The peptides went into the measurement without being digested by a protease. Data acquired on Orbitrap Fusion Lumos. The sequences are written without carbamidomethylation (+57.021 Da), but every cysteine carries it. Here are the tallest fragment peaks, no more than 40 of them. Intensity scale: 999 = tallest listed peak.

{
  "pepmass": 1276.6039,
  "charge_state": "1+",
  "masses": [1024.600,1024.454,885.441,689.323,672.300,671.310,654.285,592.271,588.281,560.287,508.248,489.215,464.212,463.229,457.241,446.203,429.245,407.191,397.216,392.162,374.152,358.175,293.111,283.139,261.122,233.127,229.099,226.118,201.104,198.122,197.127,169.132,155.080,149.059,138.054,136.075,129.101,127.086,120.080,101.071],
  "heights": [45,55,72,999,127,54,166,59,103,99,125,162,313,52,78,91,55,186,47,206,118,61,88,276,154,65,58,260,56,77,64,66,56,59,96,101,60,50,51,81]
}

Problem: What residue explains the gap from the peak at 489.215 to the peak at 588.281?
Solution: The separation is 99.066, consistent with valine (V) at residue mass 99.068.

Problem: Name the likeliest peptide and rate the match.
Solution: MPYPVPQGPQY
Chance of being right: 99%
Lower-ranked matches: none

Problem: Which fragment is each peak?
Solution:
ion	m/z
immonium Q	101.071
internal GP-CO	127.086
immonium Y	136.075
internal GP	155.080
internal PV-CO	169.132
internal PV	197.127
internal PQ-CO	198.122
a_2	201.104
internal PQ	226.118
b_2	229.099
internal PY-CO	233.127
internal PY	261.122
internal PQG	283.139
internal PYP	358.175
b_3	392.162
y_3	407.191
y_4-H2O	446.203
internal PYPV	457.241
y_4	464.212
b_4	489.215
internal PQGPQ	508.248
a_5	560.287
b_5	588.281
y_5	592.271
y_6-NH3	672.300
y_6	689.323
y_8	885.441